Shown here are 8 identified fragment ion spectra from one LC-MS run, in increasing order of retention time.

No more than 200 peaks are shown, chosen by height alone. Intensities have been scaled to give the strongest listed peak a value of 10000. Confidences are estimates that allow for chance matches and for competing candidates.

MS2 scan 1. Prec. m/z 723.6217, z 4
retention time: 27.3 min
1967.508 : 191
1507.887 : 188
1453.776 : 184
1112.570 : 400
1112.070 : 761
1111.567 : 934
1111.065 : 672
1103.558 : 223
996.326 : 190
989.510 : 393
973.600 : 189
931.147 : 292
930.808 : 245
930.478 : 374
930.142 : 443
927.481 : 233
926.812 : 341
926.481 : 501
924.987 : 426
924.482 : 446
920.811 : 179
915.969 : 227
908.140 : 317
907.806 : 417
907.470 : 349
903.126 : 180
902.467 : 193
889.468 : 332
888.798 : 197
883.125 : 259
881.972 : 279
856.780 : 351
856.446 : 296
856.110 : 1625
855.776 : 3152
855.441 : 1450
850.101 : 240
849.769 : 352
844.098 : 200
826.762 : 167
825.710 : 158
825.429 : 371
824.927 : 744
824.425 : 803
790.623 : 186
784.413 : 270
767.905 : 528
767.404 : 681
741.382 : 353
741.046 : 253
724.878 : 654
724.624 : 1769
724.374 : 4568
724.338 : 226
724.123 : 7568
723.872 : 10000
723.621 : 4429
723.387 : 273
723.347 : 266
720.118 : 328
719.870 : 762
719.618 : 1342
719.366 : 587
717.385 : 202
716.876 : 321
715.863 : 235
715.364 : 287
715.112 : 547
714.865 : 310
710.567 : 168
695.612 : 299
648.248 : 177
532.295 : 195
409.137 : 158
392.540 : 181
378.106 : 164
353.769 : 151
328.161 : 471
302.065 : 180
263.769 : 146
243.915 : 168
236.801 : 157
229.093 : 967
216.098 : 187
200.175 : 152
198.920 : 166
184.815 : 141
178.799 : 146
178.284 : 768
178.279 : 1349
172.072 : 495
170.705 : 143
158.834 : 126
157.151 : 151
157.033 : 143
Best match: NGGVSQKPFESLNTGLHVHDKDADVVK
Match confidence: very likely
Mass error: +0.1 ppm
Cleavages seen: 10 of 26
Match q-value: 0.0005
Source protein: Purine nucleoside phosphorylase YlmD (ylmD, O31726)
Organism: Bacillus subtilis
Neutral mass: 2890.458 Da
Order taken from the database: S5-K7, P8-E10, S11-L12, G15-H19, D20-K27
Matched peaks:
  172.072 b2
  229.093 b3
  328.161 b4
  716.876 y13^2+
  717.385 y13^2+ isotope
  719.366 p-NH3^4+
  719.618 p-NH3^4+ isotope
  719.870 p-NH3^4+ 2nd isotope
  720.118 p-NH3^4+ 3rd isotope
  723.621 p^4+
  723.872 p^4+ isotope
  724.123 p^4+ 2nd isotope
  724.374 p^4+ 3rd isotope
  741.046 y20^3+
  741.382 y20^3+ isotope
  767.404 y14^2+
  767.905 y14^2+ isotope
  824.425 y15^2+
  824.927 y15^2+ isotope
  825.429 y15^2+ 2nd isotope
  855.441 y23^3+
  855.776 y23^3+ isotope
  856.110 y23^3+ 2nd isotope
  856.446 y23^3+ 3rd isotope
  889.468 y8
  907.470 y25^3+
  907.806 y25^3+ isotope
  908.140 y25^3+ 2nd isotope
  915.969 y17-NH3^2+
  924.482 y17^2+
  924.987 y17^2+ isotope
  926.481 y26^3+
  926.812 y26^3+ isotope
  1111.065 y20^2+
  1111.567 y20^2+ isotope
  1112.070 y20^2+ 2nd isotope
  1112.570 y20^2+ 3rd isotope

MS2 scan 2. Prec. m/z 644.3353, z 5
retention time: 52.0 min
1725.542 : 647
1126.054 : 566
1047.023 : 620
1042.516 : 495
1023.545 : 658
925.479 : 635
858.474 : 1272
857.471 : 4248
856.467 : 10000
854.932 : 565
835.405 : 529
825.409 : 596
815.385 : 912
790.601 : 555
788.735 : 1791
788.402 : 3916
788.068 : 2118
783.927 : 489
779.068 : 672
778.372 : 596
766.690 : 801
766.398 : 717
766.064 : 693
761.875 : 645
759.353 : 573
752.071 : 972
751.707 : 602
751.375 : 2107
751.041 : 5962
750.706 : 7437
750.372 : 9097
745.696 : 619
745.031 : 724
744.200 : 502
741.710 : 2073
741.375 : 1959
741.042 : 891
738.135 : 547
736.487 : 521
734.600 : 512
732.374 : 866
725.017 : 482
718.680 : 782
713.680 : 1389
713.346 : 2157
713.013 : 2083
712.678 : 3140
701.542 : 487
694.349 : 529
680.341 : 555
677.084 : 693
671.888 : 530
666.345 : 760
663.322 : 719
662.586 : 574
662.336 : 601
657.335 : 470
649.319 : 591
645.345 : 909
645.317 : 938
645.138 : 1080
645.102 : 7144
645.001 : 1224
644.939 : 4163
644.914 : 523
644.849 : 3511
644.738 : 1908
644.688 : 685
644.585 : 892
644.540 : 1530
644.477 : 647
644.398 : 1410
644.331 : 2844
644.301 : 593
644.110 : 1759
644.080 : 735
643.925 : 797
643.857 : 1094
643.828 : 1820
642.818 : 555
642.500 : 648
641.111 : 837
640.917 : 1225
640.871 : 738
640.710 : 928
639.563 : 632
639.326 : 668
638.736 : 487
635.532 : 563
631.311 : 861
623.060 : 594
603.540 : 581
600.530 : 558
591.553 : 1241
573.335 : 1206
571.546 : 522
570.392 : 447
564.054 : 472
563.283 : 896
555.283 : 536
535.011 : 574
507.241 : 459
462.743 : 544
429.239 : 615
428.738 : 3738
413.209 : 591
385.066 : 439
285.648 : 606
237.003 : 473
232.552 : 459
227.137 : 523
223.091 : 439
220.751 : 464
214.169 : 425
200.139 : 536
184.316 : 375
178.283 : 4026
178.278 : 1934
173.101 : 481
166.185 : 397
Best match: ANLKPGDEVVITYM[+15.9949]EHHANIIPWQQAVK
Match confidence: very likely
Mass error: +0.3 ppm
Cleavages seen: 7 of 27
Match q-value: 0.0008
Source protein: Cysteine desulfurase SufS (sufS, O32164)
Organism: Bacillus subtilis
Neutral mass: 3216.640 Da
Order taken from the database: A1-E8, I11-N19, P22-W23, Q24-K28
Matched peaks:
  413.209 b8^2+
  428.738 y7^2+
  429.239 y7^2+ isotope
  462.743 b9^2+
  573.335 y5
  644.331 p^5+
  712.678 b19^3+
  713.013 b19^3+ isotope
  713.346 b19^3+ 2nd isotope
  713.680 b19^3+ 3rd isotope
  732.374 y18^3+
  750.372 b20^3+
  750.706 b20^3+ isotope
  751.041 b20^3+ 2nd isotope
  751.375 b20^3+ 3rd isotope
  788.068 b21^3+
  788.402 b21^3+ isotope
  788.735 b21^3+ 2nd isotope
  825.409 b8
  856.467 y7
  857.471 y7 isotope
  858.474 y7 2nd isotope
  1023.545 b10

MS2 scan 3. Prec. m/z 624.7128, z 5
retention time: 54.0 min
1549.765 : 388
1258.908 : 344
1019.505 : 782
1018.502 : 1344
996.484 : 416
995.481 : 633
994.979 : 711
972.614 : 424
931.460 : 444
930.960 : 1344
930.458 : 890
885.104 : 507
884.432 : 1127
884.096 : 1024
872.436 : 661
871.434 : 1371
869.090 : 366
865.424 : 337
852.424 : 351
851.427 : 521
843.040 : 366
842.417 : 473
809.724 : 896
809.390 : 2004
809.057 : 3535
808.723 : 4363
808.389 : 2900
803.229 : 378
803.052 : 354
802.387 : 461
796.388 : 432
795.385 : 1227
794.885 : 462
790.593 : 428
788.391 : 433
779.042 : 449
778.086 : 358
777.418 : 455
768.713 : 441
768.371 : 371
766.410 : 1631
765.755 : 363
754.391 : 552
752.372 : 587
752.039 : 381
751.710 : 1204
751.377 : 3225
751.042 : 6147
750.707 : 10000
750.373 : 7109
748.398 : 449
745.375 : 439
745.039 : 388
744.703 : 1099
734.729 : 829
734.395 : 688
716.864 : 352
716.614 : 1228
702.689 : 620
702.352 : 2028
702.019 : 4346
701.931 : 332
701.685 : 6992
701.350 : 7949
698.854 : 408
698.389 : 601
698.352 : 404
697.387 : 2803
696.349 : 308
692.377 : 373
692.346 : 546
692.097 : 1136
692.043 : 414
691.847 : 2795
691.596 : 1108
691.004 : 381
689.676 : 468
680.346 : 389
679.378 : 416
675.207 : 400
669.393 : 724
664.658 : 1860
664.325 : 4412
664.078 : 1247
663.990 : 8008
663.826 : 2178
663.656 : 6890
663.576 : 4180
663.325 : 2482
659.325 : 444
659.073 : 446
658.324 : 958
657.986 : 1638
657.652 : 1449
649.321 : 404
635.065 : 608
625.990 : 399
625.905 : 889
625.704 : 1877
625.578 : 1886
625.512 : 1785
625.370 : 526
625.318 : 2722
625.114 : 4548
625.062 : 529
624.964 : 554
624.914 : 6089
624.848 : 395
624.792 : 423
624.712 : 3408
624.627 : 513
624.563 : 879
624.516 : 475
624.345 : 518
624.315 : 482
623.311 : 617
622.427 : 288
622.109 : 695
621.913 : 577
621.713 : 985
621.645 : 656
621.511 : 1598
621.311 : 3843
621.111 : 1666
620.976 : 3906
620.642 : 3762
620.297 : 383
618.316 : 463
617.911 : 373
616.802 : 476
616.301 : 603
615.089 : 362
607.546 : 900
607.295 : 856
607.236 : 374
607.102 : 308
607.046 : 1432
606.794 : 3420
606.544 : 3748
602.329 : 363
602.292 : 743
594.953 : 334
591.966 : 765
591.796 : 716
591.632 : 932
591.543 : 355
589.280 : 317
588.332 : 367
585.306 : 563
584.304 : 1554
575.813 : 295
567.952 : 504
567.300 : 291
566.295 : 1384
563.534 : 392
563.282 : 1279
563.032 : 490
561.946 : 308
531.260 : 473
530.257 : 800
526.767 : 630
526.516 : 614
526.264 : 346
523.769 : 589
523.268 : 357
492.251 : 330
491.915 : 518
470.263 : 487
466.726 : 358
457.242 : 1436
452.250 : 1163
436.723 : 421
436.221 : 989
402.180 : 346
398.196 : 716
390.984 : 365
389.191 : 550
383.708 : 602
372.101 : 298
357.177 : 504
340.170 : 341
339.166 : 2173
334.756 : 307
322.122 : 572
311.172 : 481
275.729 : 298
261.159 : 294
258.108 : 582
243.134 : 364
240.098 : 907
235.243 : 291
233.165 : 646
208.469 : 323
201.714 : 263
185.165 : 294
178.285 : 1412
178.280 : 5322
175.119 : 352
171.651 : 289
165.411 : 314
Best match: EQVLGGLC[+71.0371]FIESALDNKGEIHHTSASHR
Match confidence: very likely
Source protein: Uncharacterized oxidoreductase YkpB (ykpB, O31717)
Organism: Bacillus subtilis
Neutral mass: 3118.528 Da
Matched peaks:
  175.119 y1
  233.165 internal FI-CO
  240.098 b2-H2O
  243.134 internal IE
  258.108 b2
  261.159 internal FI
  322.122 internal C[+71.0371]F
  339.166 b3-H2O
  340.170 b3-H2O isotope
  357.177 b3
  389.191 y7-H2O^2+
  398.196 y7^2+
  402.180 internal GGLC[+71.0371]
  452.250 b4-H2O
  466.726 y8^2+
  470.263 b4
  491.915 y13^3+
  492.251 y13^3+ isotope
  523.268 y9^2+
  530.257 y14^3+
  566.295 b6-H2O
  567.300 b6-H2O isotope
  567.952 y15^3+
  584.304 b6
  585.306 b6 isotope
  591.632 y16^3+
  591.966 y16^3+ isotope
  616.301 y11^2+
  616.802 y11^2+ isotope
  620.642 y17^3+
  620.976 y17^3+ isotope
  621.111 p-H2O^5+
  621.311 p-H2O^5+ isotope
  621.511 p-H2O^5+ 2nd isotope
  621.713 p-H2O^5+ 3rd isotope
  624.712 p^5+
  624.914 p^5+ isotope
  625.114 p^5+ 2nd isotope
  625.318 p^5+ 3rd isotope
  663.656 y18^3+
  663.990 y18^3+ isotope
  664.325 y18^3+ 2nd isotope
  664.658 y18^3+ 3rd isotope
  669.393 a7
  679.378 b7-H2O
  680.346 y12^2+
  697.387 b7
  698.389 b7 isotope
  701.350 y19^3+
  701.685 y19^3+ isotope
  702.019 y19^3+ 2nd isotope
  702.352 y19^3+ 3rd isotope
  750.373 y20^3+
  750.707 y20^3+ isotope
  751.042 y20^3+ 2nd isotope
  751.377 y20^3+ 3rd isotope
  794.885 y14^2+
  795.385 y7
  796.388 y7 isotope
  808.389 y21^3+
  808.723 y21^3+ isotope
  809.057 y21^3+ 2nd isotope
  809.390 y21^3+ 3rd isotope
  842.417 y15-H2O^2+
  851.427 y15^2+
  871.434 b8
  872.436 b8 isotope
  884.096 b24^3+
  884.432 b24^3+ isotope
  930.458 y17^2+
  930.960 y17^2+ isotope
  931.460 y17^2+ 2nd isotope
  994.979 y18^2+
  995.481 y18^2+ isotope
  1018.502 b9
  1019.505 b9 isotope

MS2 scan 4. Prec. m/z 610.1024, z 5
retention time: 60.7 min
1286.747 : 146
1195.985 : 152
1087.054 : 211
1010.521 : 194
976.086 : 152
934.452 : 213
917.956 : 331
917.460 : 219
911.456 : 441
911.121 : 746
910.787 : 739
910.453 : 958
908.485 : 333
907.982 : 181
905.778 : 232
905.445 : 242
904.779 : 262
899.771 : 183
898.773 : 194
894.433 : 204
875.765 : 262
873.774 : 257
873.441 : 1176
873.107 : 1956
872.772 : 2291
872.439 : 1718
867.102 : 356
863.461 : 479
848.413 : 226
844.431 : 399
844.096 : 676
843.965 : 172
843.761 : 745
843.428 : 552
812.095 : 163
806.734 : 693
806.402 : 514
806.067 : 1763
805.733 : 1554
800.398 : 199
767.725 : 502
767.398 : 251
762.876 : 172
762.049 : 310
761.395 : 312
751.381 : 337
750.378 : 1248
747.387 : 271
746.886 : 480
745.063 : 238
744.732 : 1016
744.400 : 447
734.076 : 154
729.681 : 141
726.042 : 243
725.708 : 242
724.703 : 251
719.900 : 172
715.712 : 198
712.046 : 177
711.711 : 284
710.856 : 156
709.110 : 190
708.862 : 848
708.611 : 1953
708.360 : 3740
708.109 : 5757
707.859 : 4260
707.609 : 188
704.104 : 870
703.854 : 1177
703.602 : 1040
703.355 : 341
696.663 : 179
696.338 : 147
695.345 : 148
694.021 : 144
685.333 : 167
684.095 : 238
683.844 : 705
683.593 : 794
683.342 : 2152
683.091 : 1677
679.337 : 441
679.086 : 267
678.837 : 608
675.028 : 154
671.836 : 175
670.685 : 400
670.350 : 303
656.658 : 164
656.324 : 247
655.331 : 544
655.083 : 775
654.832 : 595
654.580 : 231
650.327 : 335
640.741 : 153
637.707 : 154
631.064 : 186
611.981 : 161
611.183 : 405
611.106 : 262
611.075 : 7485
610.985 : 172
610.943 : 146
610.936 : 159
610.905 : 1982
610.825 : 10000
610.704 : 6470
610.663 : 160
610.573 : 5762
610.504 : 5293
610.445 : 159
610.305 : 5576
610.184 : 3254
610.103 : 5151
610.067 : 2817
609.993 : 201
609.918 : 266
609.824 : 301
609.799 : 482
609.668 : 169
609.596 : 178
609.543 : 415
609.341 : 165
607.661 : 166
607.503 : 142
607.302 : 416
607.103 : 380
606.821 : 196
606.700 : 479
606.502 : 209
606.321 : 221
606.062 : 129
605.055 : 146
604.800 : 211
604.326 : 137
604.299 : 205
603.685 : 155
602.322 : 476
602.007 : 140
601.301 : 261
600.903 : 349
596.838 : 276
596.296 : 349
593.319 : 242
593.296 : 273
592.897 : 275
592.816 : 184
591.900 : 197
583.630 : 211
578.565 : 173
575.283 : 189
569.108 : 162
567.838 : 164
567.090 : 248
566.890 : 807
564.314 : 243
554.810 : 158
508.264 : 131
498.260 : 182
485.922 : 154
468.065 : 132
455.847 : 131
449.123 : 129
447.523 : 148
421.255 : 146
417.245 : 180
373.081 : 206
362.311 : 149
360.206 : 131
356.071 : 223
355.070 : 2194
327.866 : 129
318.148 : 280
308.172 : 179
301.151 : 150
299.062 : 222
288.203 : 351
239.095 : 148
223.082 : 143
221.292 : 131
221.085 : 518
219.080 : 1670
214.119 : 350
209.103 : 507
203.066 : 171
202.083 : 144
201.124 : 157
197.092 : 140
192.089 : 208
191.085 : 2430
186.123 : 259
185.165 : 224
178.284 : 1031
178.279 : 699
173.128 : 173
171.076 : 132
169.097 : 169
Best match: SMVNSLDQYGHELYRPGHVLGEFELR
Match confidence: near certain
Mass error: -0.4 ppm
Cleavages seen: 14 of 25
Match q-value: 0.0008
Source protein: Uncharacterized HTH-type transcriptional regulator YdeL (ydeL, P96669)
Organism: Bacillus subtilis
Neutral mass: 3045.476 Da
Order taken from the database: S1-M2, G10-H11, E12-V19, G21-E22, L25-R26
Matched peaks:
  191.085 a2
  192.089 a2 isotope
  219.080 b2
  288.203 y2
  301.151 internal VNS
  318.148 b3
  417.245 y3
  564.314 y4
  606.502 p-H2O^5+
  606.700 p-NH3^5+
  610.103 p^5+
  610.305 p^5+ isotope
  610.504 p^5+ 2nd isotope
  610.704 p^5+ 3rd isotope
  670.350 y17^3+
  670.685 y17^3+ isotope
  724.703 y18^3+
  750.378 y6
  751.381 y6 isotope
  767.398 y19^3+
  767.725 y19^3+ isotope
  805.733 y20^3+
  806.067 y20^3+ isotope
  806.402 y20^3+ 2nd isotope
  806.734 y20^3+ 3rd isotope
  843.428 y21^3+
  843.761 y21^3+ isotope
  844.096 y21^3+ 2nd isotope
  844.431 y21^3+ 3rd isotope
  863.461 y7
  872.439 y22^3+
  872.772 y22^3+ isotope
  873.107 y22^3+ 2nd isotope
  873.441 y22^3+ 3rd isotope
  907.982 y15^2+
  908.485 y15^2+ isotope
  910.453 y23^3+
  910.787 y23^3+ isotope
  911.121 y23^3+ 2nd isotope
  911.456 y23^3+ 3rd isotope

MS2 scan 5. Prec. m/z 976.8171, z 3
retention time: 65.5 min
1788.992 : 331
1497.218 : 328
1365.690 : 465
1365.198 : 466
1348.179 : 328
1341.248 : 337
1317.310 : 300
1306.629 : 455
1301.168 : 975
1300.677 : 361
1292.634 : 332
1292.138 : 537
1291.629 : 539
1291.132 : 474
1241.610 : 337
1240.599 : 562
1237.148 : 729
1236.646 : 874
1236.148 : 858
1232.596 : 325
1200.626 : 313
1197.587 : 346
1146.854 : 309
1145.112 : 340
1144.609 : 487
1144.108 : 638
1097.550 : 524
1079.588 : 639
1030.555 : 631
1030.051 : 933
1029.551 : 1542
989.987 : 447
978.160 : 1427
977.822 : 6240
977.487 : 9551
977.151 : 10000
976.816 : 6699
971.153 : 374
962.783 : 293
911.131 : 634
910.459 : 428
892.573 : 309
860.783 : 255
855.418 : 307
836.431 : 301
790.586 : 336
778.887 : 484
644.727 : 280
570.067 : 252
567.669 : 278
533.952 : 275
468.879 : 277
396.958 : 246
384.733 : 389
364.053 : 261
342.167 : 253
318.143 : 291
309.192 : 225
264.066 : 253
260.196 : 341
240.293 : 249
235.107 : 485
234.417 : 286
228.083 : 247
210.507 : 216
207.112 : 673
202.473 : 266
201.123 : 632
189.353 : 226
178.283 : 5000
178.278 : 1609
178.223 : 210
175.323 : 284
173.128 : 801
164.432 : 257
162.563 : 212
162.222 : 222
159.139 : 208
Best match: SFLTSAETLIHGDLHTGSIFASEHETK
Match confidence: very likely
Mass error: -0.2 ppm
Cleavages seen: 7 of 26
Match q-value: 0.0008
Source protein: Methylthioribose kinase (mtnK, O31663)
Organism: Bacillus subtilis
Neutral mass: 2927.429 Da
Order taken from the database: S1-F2, S5-L9, I10-H11, G12-D13, L14-H15, T16-K27
Matched peaks:
  207.112 a2
  235.107 b2
  778.887 y14^2+
  976.816 p^3+
  977.151 p^3+ isotope
  977.487 p^3+ 2nd isotope
  977.822 p^3+ 3rd isotope
  989.987 y18^2+
  1200.626 b11
  1240.599 y23^2+
  1291.132 y24^2+
  1291.629 y24^2+ isotope
  1292.138 y24^2+ 2nd isotope
  1292.634 y24^2+ 3rd isotope
  1306.629 y12

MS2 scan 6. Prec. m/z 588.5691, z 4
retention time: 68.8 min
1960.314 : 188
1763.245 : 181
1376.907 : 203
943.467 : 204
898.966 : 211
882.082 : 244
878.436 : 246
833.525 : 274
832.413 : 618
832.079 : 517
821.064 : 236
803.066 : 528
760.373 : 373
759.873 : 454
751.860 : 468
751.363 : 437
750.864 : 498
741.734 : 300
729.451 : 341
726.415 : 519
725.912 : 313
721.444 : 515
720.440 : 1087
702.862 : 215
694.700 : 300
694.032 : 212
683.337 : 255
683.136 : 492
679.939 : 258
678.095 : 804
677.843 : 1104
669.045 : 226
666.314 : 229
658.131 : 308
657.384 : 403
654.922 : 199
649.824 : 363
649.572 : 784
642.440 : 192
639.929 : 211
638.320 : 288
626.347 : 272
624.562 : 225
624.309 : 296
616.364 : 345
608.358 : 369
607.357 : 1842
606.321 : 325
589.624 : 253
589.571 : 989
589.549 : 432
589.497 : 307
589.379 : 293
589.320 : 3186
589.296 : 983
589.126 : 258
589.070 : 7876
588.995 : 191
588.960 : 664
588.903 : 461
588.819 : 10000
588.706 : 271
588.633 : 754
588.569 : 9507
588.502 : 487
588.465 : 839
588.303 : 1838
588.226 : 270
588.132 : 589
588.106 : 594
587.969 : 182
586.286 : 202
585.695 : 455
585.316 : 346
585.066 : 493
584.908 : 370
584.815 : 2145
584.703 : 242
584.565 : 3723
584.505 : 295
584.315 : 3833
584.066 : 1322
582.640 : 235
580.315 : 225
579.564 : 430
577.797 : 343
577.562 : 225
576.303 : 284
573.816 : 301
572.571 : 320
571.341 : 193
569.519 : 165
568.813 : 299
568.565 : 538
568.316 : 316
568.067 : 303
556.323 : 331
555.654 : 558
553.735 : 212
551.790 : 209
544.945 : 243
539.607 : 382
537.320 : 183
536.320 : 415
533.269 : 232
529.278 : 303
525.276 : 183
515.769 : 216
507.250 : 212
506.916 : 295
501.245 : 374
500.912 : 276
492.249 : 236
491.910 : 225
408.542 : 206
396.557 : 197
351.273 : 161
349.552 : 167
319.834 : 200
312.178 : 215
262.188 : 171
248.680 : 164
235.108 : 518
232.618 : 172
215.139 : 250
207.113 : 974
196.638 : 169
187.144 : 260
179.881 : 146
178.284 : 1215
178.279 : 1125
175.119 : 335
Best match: QAM[+15.9949]KPDTIHTLEHLLAFTIR
Match confidence: near certain
Mass error: +0.2 ppm
Cleavages seen: 11 of 19
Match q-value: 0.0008
Source protein: S-ribosylhomocysteine lyase (luxS, O34667)
Organism: Bacillus subtilis
Neutral mass: 2350.247 Da
Order taken from the database: A2-M3, P5-D6, T7-I8, T10-H13, F17-I19
Matched peaks:
  175.119 y1
  506.916 b13^3+
  507.250 b13^3+ isotope
  536.320 y4
  537.320 y4 isotope
  555.654 y14^3+
  572.571 p-CH4SO^4+
  584.066 p-H2O^4+
  584.315 p-NH3^4+
  584.565 p-NH3^4+ isotope
  584.815 p-NH3^4+ 2nd isotope
  585.066 p-NH3^4+ 3rd isotope
  588.569 p^4+
  588.819 p^4+ isotope
  607.357 y5
  608.358 y5 isotope
  626.347 y16^3+
  657.384 y11^2+
  669.045 y17^3+
  720.440 y6
  721.444 y6 isotope
  725.912 y12^2+
  726.415 y12^2+ isotope
  741.734 y19^3+
  750.864 b13-H2O^2+
  751.363 b13-H2O^2+ isotope
  751.860 b13-H2O^2+ 2nd isotope
  759.873 b13^2+
  760.373 b13^2+ isotope
  833.525 y7

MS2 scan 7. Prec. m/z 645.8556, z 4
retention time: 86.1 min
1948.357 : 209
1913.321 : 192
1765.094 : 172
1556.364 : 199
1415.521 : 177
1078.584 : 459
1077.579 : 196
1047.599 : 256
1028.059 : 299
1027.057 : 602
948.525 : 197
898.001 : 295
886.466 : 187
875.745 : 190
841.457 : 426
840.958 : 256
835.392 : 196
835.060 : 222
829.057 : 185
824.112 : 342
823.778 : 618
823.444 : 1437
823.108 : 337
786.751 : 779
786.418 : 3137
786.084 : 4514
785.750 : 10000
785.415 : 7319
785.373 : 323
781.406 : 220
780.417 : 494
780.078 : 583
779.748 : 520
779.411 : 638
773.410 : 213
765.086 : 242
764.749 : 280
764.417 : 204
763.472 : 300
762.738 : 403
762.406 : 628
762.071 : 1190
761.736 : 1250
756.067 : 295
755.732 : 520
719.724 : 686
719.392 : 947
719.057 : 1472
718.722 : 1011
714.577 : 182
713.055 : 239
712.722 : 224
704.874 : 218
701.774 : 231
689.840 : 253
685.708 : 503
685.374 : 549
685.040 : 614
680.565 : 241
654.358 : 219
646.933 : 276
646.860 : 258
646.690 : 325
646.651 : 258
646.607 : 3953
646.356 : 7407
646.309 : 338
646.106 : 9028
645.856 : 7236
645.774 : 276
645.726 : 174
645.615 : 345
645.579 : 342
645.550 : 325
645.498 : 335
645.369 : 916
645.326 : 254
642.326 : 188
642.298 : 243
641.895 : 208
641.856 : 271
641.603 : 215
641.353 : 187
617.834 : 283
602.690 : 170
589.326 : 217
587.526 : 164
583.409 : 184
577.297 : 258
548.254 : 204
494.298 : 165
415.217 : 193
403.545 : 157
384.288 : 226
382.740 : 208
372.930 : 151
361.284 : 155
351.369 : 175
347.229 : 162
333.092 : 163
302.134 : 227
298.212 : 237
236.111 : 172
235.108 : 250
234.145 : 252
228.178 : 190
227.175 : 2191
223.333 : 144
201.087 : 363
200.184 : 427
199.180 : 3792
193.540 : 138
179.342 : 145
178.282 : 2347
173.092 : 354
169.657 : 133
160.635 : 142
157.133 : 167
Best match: LLAETGTTLHM[+15.9949]VLHAVFHVFLSK
Match confidence: near certain
Mass error: -0.0 ppm
Cleavages seen: 10 of 22
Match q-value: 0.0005
Source protein: Surfactin synthase subunit 2 (srfAB, Q04747)
Organism: Bacillus subtilis
Neutral mass: 2579.393 Da
Order taken from the database: G6-L9, H10-H14, A15-V19, S22-K23
Matched peaks:
  173.092 internal AE-CO
  199.180 a2
  200.184 a2 isotope
  201.087 internal AE
  227.175 b2
  228.178 b2 isotope
  234.145 y2
  298.212 b3
  302.134 internal AET
  347.229 y3
  415.217 internal LAET
  494.298 y4
  641.353 p-H2O^4+
  641.603 p-NH3^4+
  641.856 p-NH3^4+ isotope
  645.856 p^4+
  646.106 p^4+ isotope
  646.356 p^4+ 2nd isotope
  646.607 p^4+ 3rd isotope
  685.040 y18^3+
  685.374 y18^3+ isotope
  685.708 y18^3+ 2nd isotope
  718.722 y19^3+
  719.057 y19^3+ isotope
  719.392 y19^3+ 2nd isotope
  719.724 y19^3+ 3rd isotope
  761.736 y20^3+
  762.071 y20^3+ isotope
  762.406 y20^3+ 2nd isotope
  762.738 y20^3+ 3rd isotope
  785.415 y21^3+
  785.750 y21^3+ isotope
  786.084 y21^3+ 2nd isotope
  786.418 y21^3+ 3rd isotope
  823.108 y22^3+
  840.958 y14^2+
  841.457 y14^2+ isotope
  1027.057 y18^2+
  1047.599 y9
  1077.579 y19^2+

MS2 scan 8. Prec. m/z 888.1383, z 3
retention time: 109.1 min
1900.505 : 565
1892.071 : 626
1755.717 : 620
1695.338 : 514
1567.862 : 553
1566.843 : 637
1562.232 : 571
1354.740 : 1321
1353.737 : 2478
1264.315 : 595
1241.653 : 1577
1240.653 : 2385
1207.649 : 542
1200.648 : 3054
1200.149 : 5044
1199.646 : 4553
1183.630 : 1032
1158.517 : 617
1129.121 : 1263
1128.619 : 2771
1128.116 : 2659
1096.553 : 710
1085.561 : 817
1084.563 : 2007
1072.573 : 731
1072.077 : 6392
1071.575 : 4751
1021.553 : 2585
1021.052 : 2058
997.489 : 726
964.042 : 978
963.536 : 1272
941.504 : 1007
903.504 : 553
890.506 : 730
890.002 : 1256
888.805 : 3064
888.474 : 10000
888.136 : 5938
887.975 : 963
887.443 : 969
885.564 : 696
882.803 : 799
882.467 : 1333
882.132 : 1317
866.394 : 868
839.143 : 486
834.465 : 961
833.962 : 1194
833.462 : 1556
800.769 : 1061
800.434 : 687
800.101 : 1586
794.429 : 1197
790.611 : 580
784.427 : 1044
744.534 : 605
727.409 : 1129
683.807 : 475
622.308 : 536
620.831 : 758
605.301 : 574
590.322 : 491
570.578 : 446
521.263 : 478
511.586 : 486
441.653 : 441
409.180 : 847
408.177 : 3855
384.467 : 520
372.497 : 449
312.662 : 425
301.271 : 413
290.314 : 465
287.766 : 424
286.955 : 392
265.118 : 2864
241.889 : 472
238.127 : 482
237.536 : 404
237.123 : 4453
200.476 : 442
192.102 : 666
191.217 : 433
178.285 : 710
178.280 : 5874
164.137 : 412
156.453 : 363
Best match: TYELTDFIVNILGIEDVGATLHTK
Match confidence: very likely
Mass error: +1.1 ppm
Cleavages seen: 6 of 23
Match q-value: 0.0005
Source protein: Lactate utilization protein A (lutA, A0AAQ3IKY4)
Organism: Bacillus subtilis
Neutral mass: 2661.393 Da
Order taken from the database: T1-Y2, E3-I11, I14-E15, D16-V17, G18-K24
Matched peaks:
  237.123 a2
  238.127 a2 isotope
  265.118 b2
  620.831 y12^2+
  727.409 y7
  800.101 y22^3+
  800.434 y22^3+ isotope
  800.769 y22^3+ 2nd isotope
  882.132 p-H2O^3+
  882.467 p-H2O^3+ isotope
  882.803 p-H2O^3+ 2nd isotope
  888.136 p^3+
  888.474 p^3+ isotope
  888.805 p^3+ 2nd isotope
  941.504 y9
  1183.630 y11
  1199.646 y22^2+
  1200.149 y22^2+ isotope
  1200.648 y22^2+ 2nd isotope
  1240.653 y12
  1241.653 y12 isotope
  1353.737 y13
  1354.740 y13 isotope

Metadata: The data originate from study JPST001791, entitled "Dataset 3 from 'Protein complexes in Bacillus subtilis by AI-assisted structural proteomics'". The sample under study is from Bacillus subtilis subsp. subtilis str. 168. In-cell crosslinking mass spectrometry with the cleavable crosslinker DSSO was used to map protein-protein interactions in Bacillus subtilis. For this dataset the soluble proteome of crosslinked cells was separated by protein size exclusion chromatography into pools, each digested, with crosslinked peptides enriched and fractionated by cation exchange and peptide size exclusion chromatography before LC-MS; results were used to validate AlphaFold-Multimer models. Experimental condition: strain: 168; material: cells, soluble proteome; treatment: in-cell crosslinking with DSSO; extract: crosslinked peptides enriched by cation exchange and size exclusion chromatography. Cleaved with trypsin. Spectra from Orbitrap Fusion Lumos.